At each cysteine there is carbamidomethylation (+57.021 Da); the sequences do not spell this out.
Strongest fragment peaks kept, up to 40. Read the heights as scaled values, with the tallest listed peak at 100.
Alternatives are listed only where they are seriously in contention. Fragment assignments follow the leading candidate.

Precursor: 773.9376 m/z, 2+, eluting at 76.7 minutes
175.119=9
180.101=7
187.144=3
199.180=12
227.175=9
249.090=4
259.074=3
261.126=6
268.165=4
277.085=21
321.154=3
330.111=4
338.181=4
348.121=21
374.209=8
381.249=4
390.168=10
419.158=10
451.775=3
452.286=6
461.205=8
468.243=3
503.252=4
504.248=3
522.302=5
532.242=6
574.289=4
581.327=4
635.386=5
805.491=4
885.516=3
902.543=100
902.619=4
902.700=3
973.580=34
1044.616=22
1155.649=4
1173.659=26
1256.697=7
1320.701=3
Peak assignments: {"175.119": "y1", "199.180": "a2", "227.175": "b2", "249.090": "internal M[Oxidation]E-CO", "259.074": "internal M[Oxidation]E-H2O", "261.126": "internal LM[Oxidation]", "268.165": "internal PGL", "277.085": "internal M[Oxidation]E", "321.154": "y2-NH3", "330.111": "internal M[Oxidation]EA-H2O", "338.181": "y2", "348.121": "internal M[Oxidation]EA", "374.209": "b3", "381.249": "internal PGLL", "390.168": "internal LM[Oxidation]E", "419.158": "internal M[Oxidation]EAA", "451.775": "y8++", "452.286": "internal PGLLA", "461.205": "internal LM[Oxidation]EA", "503.252": "b4", "522.302": "y4", "574.289": "b5", "581.327": "b6-CH4SO", "635.386": "y5", "805.491": "y7", "885.516": "y8-NH3", "902.543": "y8", "973.580": "y9", "1044.616": "y10", "1155.649": "y11-H2O", "1173.659": "y11", "1256.697": "y12-CH4SO", "1320.701": "y12"}
Suggested sequence: ILM[Oxidation]EAAPGLLALYR (99%)
Modified residues: oxidation on M3 | Error: +1.1 ppm | Backbone bonds with an ion: 10 of 13 | Protein: Dol-P-Man:Man(7)GlcNAc(2)-PP-Dol alpha-1,6-mannosyltransferase (ALG12, Q9BV10) | Organism: Homo sapiens | Measured neutral mass: 1545.861 Da | Order taken from the database: G8-L9, A11-L12

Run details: The analysed material came from Homo sapiens. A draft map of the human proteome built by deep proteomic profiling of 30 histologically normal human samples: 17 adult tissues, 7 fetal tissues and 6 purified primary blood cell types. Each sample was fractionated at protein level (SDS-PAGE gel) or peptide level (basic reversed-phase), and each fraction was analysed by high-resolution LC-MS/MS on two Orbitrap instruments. Conditions of this sample: clinical group: histologically normal; time: adult; material: B cells; extract: basic reversed-phase peptide fractionation; method: basic reversed-phase fractionation, LTQ Orbitrap Elite; fraction: 14. Precursor fragmentation: HCD.